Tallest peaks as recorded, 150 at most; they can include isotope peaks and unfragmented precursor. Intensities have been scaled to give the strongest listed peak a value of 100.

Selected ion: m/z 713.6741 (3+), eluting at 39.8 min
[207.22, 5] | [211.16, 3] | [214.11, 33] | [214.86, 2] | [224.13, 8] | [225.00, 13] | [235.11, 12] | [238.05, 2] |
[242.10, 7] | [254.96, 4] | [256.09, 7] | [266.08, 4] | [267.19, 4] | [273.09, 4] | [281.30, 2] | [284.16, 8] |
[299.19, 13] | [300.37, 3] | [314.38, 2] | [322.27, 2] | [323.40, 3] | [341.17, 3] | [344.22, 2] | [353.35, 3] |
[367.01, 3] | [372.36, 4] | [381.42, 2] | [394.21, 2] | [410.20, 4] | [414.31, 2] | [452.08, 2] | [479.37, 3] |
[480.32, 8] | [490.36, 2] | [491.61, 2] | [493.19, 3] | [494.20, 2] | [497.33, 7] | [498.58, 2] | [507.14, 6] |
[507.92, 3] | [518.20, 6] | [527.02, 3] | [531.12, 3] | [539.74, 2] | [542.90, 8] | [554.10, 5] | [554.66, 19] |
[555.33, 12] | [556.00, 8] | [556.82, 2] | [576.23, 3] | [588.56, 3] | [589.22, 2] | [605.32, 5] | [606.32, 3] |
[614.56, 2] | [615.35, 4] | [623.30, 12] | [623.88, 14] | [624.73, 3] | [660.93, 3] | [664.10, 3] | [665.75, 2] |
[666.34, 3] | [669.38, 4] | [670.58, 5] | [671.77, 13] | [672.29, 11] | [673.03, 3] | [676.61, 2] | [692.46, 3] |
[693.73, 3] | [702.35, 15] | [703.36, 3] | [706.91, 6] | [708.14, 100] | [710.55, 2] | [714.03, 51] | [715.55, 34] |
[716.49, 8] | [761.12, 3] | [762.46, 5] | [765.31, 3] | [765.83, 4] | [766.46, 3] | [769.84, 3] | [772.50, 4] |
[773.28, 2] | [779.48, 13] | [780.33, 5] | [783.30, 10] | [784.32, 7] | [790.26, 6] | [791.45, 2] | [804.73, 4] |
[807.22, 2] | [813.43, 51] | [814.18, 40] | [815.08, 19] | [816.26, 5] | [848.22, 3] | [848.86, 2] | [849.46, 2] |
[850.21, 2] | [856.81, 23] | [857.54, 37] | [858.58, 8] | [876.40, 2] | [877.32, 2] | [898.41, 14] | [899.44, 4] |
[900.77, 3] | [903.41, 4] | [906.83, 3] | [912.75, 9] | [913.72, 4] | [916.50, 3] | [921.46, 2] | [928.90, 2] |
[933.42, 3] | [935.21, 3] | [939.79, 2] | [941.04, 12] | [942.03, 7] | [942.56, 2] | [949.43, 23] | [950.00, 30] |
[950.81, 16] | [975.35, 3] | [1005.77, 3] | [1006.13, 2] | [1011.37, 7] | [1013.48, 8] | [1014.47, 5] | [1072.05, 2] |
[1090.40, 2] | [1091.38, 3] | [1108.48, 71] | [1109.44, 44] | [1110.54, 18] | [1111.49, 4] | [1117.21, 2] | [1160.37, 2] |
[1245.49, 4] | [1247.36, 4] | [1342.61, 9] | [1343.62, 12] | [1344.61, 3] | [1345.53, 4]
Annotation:
a2 214.11
b2 242.10
b3 299.19
y14^3 542.90
y9^2 554.66
b11-H2O^2 556.00
y10^2 623.30
y5 669.38
y11^2 671.77
prec-H2O^3 708.14
b7 710.55
b8-H2O 779.48
b8-H2O iso1 780.33
y6 783.30
y6 iso1 784.32
y14^2 813.43
y15^2 856.81
y7 898.41
y7 iso1 899.44
y17^2 949.43
y8 1011.37
y9 1108.48
y9 iso1 1109.44
y10 1245.49
y11 1342.61
Putative peptide: QLGQSPVSPHPIDNDSYER
Confidence: 0.99
Modified residues: none | Formula: C91H139N27O33 | Calculated mass: 2138.0029 Da | Explained intensity: 41% | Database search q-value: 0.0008 | Observed mass: 2138.000 Da | Peptide ends: one end was not made by the enzyme

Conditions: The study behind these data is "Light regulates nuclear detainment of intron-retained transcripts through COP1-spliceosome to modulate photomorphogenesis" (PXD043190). Biological source: Arabidopsis thaliana. Sample conditions: genotype: DCS5 overexpression (YFP tag); treatment: immunoprecipitation bait DCS5 (YFP tag). Protein cleavage by trypsin. The measurements used Orbitrap Fusion as the mass spectrometer and HCD for fragmentation. Fragment tolerance: 0.5 m/z.